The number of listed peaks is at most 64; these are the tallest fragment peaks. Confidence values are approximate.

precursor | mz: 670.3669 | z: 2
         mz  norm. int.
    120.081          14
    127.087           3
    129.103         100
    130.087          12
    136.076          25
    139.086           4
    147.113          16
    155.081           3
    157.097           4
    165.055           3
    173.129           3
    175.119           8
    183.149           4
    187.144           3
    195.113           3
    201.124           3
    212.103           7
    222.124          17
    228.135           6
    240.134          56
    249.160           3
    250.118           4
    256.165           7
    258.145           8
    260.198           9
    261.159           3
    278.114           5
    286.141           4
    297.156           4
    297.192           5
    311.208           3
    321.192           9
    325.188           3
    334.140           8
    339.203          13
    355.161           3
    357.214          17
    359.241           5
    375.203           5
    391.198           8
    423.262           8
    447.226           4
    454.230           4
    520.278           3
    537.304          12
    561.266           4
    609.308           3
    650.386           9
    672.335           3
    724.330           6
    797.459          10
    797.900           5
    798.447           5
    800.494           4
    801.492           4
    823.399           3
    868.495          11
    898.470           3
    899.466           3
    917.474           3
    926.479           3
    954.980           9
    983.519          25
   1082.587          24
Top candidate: EKVDAFLNYIK, very strong
PTMs: none
Theoretical neutral mass: 1338.7184 Da
Precursor mass error: +0.7 ppm
Backbone bonds with an ion: 9 of 10
Observed mass: 1338.719 Da
Order not shown by the fragments: E1-K2
Ion assignments:
120.08  immonium F
129.10  y1-H2O
130.09  y1-NH3
136.08  immonium Y
147.11  y1
228.14  LN internal
240.13  b2-H2O
250.12  NY-CO internal
258.15  b2
260.20  y2
261.16  FL internal
278.11  NY internal
286.14  VDA internal
334.14  DAF internal
339.20  b3-H2O
357.21  b3
375.20  FLN internal
391.20  LNY internal
423.26  y3
447.23  DAFL internal
454.23  b4-H2O
520.28  y4-NH3
537.30  y4
650.39  y5
672.34  b6-H2O
797.46  y6
868.50  y7
899.47  b8-H2O
917.47  b8
983.52  y8
1082.59  y9

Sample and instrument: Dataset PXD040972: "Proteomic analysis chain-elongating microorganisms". Recorded for this sample: organism: Clostridium kluyveri-dominated enrichment culture; material: cell pellet; medium: mineral medium. Cleaved with trypsin. Acquisition details: instrument Q Exactive, fragmentation HCD.